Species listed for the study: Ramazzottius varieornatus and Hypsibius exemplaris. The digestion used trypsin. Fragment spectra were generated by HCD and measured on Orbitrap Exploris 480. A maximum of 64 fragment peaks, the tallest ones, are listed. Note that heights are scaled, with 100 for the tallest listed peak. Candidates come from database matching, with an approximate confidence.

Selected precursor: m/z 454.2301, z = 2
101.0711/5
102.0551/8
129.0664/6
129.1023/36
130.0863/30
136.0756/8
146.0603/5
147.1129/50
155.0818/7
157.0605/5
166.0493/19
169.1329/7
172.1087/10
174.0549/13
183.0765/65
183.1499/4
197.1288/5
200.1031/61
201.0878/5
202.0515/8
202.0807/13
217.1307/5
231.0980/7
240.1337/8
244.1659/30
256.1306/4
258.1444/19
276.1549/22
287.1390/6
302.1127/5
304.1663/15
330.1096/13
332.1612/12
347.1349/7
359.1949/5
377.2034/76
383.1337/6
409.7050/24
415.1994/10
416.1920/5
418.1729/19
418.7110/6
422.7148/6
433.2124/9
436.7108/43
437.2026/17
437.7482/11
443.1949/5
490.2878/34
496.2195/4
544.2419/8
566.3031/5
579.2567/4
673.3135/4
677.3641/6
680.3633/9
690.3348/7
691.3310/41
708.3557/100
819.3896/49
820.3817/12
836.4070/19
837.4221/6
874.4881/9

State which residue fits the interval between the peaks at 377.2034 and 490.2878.
Here the gap is 113.0844, a match for leucine or isoleucine (L/I) with its residue mass of 113.0841.

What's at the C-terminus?
Lysine, written K.

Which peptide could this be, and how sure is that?
1) AQW(diox)ITEK (90%)

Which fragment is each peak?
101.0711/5 [imm. Q]
102.0551/8 [imm. E]
129.0664/6 [unassigned]
129.1023/36 [y1-18]
130.0863/30 [y1-17]
136.0756/8 [unassigned]
146.0603/5 [unassigned]
147.1129/50 [y1]
155.0818/7 [unassigned]
157.0605/5 [unassigned]
166.0493/19 [unassigned]
169.1329/7 [unassigned]
172.1087/10 [a2]
174.0549/13 [unassigned]
183.0765/65 [b2-17]
183.1499/4 [unassigned]
197.1288/5 [unassigned]
200.1031/61 [b2]
201.0878/5 [unassigned]
202.0515/8 [unassigned]
202.0807/13 [unassigned]
217.1307/5 [unassigned]
231.0980/7 [internal TE]
240.1337/8 [unassigned]
244.1659/30 [unassigned]
256.1306/4 [unassigned]
258.1444/19 [y2-18]
276.1549/22 [y2]
287.1390/6 [unassigned]
302.1127/5 [unassigned]
304.1663/15 [internal W(diox)I-28]
330.1096/13 [unassigned]
332.1612/12 [internal W(diox)I]
347.1349/7 [internal QW(diox)]
359.1949/5 [y3-18]
377.2034/76 [y3]
383.1337/6 [unassigned]
409.7050/24 [y6-18(2+)]
415.1994/10 [unassigned]
416.1920/5 [unassigned]
418.1729/19 [b3]
418.7110/6 [y6(2+)]
422.7148/6 [unassigned]
433.2124/9 [unassigned]
436.7108/43 [unassigned]
437.2026/17 [unassigned]
437.7482/11 [unassigned]
443.1949/5 [unassigned]
490.2878/34 [y4]
496.2195/4 [unassigned]
544.2419/8 [unassigned]
566.3031/5 [unassigned]
579.2567/4 [unassigned]
673.3135/4 [unassigned]
677.3641/6 [unassigned]
680.3633/9 [unassigned]
690.3348/7 [unassigned]
691.3310/41 [y5-17]
708.3557/100 [y5]
819.3896/49 [y6-17]
820.3817/12 [unassigned]
836.4070/19 [y6]
837.4221/6 [unassigned]
874.4881/9 [unassigned]

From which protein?
Fructose-bisphosphate aldolase (RvY_13880, A0A1D1VR71, Ramazzottius varieornatus), residues 215 to 221; the same sequence is also encoded elsewhere (other genes: 1).

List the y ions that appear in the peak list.
y1, y2, y3, y4, y5 and y6.

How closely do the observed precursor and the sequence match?
Taking 454.2296 as the calculated m/z, the error equals +1.0 ppm.